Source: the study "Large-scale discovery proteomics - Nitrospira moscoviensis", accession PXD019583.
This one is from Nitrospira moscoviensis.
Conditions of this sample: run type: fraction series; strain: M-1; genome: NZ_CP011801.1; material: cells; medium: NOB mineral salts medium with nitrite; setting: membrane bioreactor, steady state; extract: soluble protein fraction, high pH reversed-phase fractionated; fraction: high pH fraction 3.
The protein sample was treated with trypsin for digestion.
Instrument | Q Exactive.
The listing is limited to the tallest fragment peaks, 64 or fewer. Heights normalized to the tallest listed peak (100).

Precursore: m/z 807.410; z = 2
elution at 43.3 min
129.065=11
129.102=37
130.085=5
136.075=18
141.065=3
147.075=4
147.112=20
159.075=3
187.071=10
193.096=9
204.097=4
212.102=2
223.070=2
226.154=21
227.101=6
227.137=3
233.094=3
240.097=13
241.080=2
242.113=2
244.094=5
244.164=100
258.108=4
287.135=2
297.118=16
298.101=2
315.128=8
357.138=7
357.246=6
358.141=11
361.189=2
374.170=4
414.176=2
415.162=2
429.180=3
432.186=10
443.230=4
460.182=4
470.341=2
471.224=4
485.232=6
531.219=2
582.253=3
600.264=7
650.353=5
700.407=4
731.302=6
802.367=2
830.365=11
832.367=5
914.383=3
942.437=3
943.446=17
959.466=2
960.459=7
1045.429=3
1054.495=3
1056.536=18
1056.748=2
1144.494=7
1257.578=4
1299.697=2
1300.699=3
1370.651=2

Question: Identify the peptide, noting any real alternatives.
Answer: ADQPGSDKDMVLIPK
ID confidence: secure, 99%

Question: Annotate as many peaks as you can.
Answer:
y1-H2O+ 129.102
y1-NH3+ 130.085
y1+ 147.112
a2+ 159.075
b2+ 187.071
y2-H2O+ 226.154
y2-NH3+ 227.137
internal PGS 242.113
internal DQ 244.094
y2+ 244.164
a3+ 287.135
b3-H2O+ 297.118
b3-NH3+ 298.101
b3+ 315.128
internal PGSD 357.138
y3+ 357.246
y4+ 470.341
internal PGSDK 485.232
internal PGSDKD 600.264
y12++ 650.353
b9+ 914.383
b10+ 1045.429
b11+ 1144.494
b12+ 1257.578
y12+ 1299.697
y12+ 13C 1300.699
b13+ 1370.651

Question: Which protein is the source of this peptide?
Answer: Sulfatase-modifying factor enzyme-like domain-containing protein (NITMOv2_0132, A0A0K2G7I8), residues 26 to 40.

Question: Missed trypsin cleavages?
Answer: Missed sites: 1, after K8.